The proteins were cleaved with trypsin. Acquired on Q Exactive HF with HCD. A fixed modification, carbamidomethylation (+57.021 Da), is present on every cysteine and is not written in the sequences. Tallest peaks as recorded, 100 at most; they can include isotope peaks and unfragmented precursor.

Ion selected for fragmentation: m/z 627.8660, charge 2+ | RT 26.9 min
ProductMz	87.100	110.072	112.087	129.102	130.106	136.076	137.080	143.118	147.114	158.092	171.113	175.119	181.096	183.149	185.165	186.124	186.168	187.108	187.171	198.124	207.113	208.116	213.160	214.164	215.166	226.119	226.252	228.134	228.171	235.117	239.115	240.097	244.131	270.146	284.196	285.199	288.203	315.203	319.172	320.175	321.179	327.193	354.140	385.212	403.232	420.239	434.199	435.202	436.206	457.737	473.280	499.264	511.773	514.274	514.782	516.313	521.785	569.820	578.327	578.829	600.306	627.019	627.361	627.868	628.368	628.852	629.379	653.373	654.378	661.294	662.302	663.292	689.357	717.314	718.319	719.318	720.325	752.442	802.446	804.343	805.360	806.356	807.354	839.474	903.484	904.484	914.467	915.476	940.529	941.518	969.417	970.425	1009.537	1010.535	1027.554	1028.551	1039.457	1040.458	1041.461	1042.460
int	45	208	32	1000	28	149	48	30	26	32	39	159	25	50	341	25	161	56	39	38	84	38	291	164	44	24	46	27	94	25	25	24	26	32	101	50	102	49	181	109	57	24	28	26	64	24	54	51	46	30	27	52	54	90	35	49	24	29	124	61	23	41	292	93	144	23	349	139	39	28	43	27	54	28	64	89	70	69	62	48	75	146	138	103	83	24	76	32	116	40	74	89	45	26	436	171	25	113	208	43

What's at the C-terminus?
L/I, that is, leucine or isoleucine.

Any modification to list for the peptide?
The answer is no.

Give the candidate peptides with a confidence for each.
{"VKSTSVHIDRL": "99%"}

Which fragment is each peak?
y9 (1027.55), Imm-H (110.07), y9 iso1 (1028.55), y5 (653.37), y10^2+ (578.33), y8 (940.53), y7 (839.47), y2 (288.20), b2 (228.17), y9^2+ (514.27), y6 (752.44), y3 (403.23), y10^2+ iso1 (578.83), b3 (315.20), y4 (516.31), y9-18 (1009.54), y5 iso1 (654.38), Imm-R-17 (112.09), y10-17^2+ (569.82), y9-18 iso1 (1010.54), y5^2+ (327.19), y7^2+ (420.24)

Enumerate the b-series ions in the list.
b2 and b3.

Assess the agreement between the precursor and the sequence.
+6.6 ppm, based on a calculated m/z of 627.8619.